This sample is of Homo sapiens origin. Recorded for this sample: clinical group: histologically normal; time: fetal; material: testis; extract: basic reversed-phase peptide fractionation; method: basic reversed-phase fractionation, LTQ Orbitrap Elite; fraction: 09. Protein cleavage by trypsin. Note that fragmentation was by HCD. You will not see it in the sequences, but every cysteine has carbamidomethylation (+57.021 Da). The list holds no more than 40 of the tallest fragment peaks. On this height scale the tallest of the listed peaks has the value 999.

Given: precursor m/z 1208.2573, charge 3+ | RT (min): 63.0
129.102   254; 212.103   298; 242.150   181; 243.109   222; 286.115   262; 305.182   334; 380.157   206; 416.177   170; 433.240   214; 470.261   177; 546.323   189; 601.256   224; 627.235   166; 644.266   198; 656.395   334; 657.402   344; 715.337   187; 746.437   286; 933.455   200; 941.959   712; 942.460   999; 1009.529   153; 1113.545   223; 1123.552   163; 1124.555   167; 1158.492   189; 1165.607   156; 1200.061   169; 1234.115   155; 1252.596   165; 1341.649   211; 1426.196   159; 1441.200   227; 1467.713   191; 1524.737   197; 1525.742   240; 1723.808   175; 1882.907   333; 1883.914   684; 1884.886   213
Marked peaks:
  305.18 y_3
  433.24 y_4
  546.32 y_5
  746.44 y_7
  1123.55 y_10
  1252.60 y_11
  1467.71 y_13
  1524.74 y_14
  1882.91 y_17
  941.96 y_17^2+
  286.12 b_2
  644.27 b_5
  1158.49 b_10
  129.10 y_1-H2O
  933.46 y_17-NH3^2+
  627.24 b_5-NH3
  1723.81 b_15-NH3
  416.18 AQTD internal
  470.26 DLLQ internal
  942.46 y_17^2+ iso1
  1124.56 y_10 iso1
  1525.74 y_14 iso1
  1883.91 y_17 iso1
Match: [+43.0058]-NQKDDVAQTDLLQIDPNFGSKEDFDSLLQSAK
Conf.: 0.90
Mods: carbamylation on the N-terminus
Molecular formula: C155H244N42O58
Mass error: +1.8 ppm
Backbone bonds with an ion: 12 of 31
Protein match: Amino acid transporter heavy chain SLC3A2 (SLC3A2, P08195)
Species: Homo sapiens
Order taken from the database: N1-Q2, K3-D5, V6-D10, L11-D15, P16-F18, S20-K21, D23-D25, S26-L27, S30-K32